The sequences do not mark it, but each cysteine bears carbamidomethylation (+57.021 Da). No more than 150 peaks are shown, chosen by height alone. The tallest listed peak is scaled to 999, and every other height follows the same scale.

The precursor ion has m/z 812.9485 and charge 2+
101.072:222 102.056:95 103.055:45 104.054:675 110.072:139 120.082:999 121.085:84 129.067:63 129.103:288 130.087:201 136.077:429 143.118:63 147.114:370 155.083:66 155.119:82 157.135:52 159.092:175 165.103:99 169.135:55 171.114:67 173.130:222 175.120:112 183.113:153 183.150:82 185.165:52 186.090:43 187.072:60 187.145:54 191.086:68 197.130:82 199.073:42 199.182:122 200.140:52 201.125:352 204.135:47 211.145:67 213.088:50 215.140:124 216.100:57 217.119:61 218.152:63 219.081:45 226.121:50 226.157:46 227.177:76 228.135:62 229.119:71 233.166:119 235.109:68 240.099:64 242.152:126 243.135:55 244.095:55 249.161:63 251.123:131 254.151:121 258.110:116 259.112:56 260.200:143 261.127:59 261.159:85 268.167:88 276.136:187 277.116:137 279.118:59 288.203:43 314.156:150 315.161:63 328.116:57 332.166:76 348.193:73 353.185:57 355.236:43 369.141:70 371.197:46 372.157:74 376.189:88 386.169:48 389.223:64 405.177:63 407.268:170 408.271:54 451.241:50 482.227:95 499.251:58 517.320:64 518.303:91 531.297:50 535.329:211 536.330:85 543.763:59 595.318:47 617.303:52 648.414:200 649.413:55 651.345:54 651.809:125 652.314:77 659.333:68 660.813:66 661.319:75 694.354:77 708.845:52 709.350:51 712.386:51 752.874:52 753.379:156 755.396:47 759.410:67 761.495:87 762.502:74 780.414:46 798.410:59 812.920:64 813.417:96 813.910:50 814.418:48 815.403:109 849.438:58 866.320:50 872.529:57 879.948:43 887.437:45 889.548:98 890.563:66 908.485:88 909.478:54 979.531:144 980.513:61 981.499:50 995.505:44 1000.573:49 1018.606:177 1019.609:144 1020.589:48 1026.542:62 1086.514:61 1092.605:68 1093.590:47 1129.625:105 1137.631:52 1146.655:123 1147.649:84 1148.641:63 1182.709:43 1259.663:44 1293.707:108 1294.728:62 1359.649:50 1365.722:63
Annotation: 101.072: imm. Q, 102.056: imm. E, 104.054: imm. M, 120.082: imm. F, 121.085: imm. F+i, 129.103: y1-H2O, 130.087: y1-NH3, 147.114: y1, 173.130: a2, 183.113: b2-H2O, 191.086: internal SM-CO, 199.182: internal LI-CO, 201.125: b2, 219.081: internal SM, 227.177: internal LI, 240.099: internal QE-H2O, 242.152: internal QL, 251.123: internal MF-CO, 258.110: internal QE, 260.200: y2, 276.136: internal FQ, 279.118: internal MF, 314.156: b3-H2O, 315.161: b3-H2O+i, 332.166: b3, 353.185: internal EQL-H2O, 355.236: internal QLI, 371.197: internal EQL, 386.169: internal QEQ, 389.223: internal IQF, 405.177: internal FQE, 407.268: y3, 408.271: y3+i, 499.251: internal QEQL, 517.320: y4-H2O, 518.303: y4-NH3, 535.329: y4, 536.330: y4+i, 648.414: y5, 649.413: y5+i, 761.495: y6, 762.502: y6+i, 872.529: y7-NH3, 889.548: y7, 1000.573: y8-H2O, 1018.606: y8, 1019.609: y8+i, 1129.625: y9-NH3, 1146.655: y9, 1147.649: y9+i, 1293.707: y10, 1365.722: b11
Likeliest peptide: LSMFQEQLIQFLK
Conf.: 0.99
Modifications: none
Chemical formula: C76H121N17O20S
Precursor mass error: +8.0 ppm
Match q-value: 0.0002
Order not shown by the fragments: L1-S2
Looks chimeric with: IFSWLATLYGGELR [z=2] - 175.120: y1, 261.159: b2, 288.203: y2, 348.193: b3, 694.354: y6, 908.485: y8, 979.531: y9

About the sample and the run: organism=Candida albicans. Recorded for this sample: material: isolated mitochondria; extract: FASP trypsin digest. The digesting enzyme was trypsin. Instrument: LTQ Orbitrap Elite; fragmentation: HCD.